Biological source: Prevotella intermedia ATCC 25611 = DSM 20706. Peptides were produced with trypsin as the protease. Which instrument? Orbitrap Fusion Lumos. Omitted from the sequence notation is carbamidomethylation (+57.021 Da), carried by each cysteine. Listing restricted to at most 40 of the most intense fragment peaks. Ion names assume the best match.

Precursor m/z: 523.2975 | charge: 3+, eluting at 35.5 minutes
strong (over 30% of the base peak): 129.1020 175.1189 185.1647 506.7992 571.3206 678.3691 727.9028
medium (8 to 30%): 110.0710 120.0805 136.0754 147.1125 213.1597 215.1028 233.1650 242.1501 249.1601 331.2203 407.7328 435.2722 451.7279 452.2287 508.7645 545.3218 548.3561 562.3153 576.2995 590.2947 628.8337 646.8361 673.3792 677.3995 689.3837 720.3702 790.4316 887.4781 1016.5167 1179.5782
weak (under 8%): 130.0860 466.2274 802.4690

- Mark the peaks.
  175.12 -> y1 +R | 331.22 -> y2 +R | 506.80 -> y9^2 | 571.32 -> y10^2 +E | 628.83 -> y11^2 +D | 678.37 -> y12^2 +V | 727.90 -> y13^2 +V | 213.16 -> b2 +IV | 562.32 -> y10-H2O^2 | 185.16 -> a2 | 215.10 -> int VD

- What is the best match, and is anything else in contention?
  1. IVVDEPSVVALDRR: 99%
Probably co-isolated: KFLYSDHEIFLR, charge 3, m/z 523.28; its peaks: 435.27 -> y3 | 548.36 -> y4 | 677.40 -> y5 | 1016.52 -> y8 | 1179.58 -> y9